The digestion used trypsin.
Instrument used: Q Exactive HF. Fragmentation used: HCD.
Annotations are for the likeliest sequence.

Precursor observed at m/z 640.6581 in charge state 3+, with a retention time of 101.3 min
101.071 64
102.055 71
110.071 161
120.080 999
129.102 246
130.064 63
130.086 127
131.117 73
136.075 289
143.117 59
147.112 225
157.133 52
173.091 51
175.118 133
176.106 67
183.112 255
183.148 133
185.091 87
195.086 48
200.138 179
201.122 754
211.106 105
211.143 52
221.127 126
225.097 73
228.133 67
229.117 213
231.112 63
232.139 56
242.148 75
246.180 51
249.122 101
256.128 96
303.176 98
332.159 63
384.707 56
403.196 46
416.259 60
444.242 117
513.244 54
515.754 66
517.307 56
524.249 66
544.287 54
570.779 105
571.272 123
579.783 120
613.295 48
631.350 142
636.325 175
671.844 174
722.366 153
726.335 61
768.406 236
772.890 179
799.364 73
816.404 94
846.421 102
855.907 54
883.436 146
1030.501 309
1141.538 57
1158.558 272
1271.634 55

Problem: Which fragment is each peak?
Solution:
mz,ion
120.08,imm. F
201.12,a2
1030.50,y9
1158.56,y10
768.41,y7
229.12,b2
772.89,y14++
636.33,y11++
671.84,y12++
110.07,imm. H
722.37,y13++
883.44,y8
631.35,y6
175.12,y1
221.13,FT-CO internal
571.27,y10-NH3++
579.78,y10++
570.78,y10-H2O++
211.11,b2-H2O
846.42,y15++
249.12,FT internal
303.18,y3
242.15,IQ internal
102.06,a1
515.75,y9++
101.07,imm. Q
231.11,FT-H2O internal
416.26,y4
1141.54,y10-NH3
232.14,y2
517.31,y5
384.71,y7++
1271.63,y11
173.09,TA internal

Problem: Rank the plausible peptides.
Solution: EVFTTAIQFDHNTIAGR, 0.99

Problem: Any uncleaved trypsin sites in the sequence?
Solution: No.

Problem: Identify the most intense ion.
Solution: Peak m/z 120.080 -> imm. F: the immonium ion of phenylalanine.

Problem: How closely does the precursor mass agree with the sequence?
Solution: A theoretical m/z of 640.6585 puts the error at -0.7 ppm.

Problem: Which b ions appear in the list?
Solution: b2.